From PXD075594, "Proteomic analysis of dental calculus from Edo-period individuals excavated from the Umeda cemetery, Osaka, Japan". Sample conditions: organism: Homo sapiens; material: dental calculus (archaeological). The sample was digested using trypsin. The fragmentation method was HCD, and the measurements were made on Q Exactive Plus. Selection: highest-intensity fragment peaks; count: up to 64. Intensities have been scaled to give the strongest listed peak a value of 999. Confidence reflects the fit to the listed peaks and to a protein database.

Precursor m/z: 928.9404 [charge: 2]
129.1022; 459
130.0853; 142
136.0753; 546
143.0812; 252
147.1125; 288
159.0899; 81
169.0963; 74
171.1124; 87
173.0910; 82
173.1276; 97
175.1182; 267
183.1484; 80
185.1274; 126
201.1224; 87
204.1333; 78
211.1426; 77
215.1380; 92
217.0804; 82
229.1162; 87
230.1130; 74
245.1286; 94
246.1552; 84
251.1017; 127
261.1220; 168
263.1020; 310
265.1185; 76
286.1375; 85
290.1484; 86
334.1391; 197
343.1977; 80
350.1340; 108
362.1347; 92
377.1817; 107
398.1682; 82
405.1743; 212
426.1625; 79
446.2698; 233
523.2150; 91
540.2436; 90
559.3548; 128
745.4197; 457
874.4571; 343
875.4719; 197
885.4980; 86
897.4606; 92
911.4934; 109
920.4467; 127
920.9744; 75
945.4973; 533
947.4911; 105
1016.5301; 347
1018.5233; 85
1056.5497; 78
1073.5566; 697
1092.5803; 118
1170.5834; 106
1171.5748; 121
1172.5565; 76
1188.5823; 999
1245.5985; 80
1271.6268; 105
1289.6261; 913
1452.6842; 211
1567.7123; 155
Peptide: AAFDYTDGAAEGEISLAR (0.99)
Formula: C80H121N21O30 | Calculated mass: 1855.8588 Da | Share of listed intensity explained: 66% | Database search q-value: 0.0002 | Order not shown by the fragments: G12-E13, S15-L16
Ion assignments:
1188.5823  y12
1289.6261  y13
1073.5566  y11
136.0753  imm(Y)
945.4973  y9
745.4197  y7
1016.5301  y10
874.4571  y8
263.1020  internal FD
175.1182  y1
143.0812  b2
446.2698  y4
405.1743  b4
1452.6842  y14
334.1391  internal AFD
1567.7123  y15
559.3548  y5
185.1274  internal LA
377.1817  a4
1170.5834  y12-H2O
1271.6268  y13-H2O
173.1276  internal IS-CO
201.1224  internal IS
290.1484  b3
246.1552  y2
217.0804  internal TD
426.1625  internal FDY
265.1185  internal YT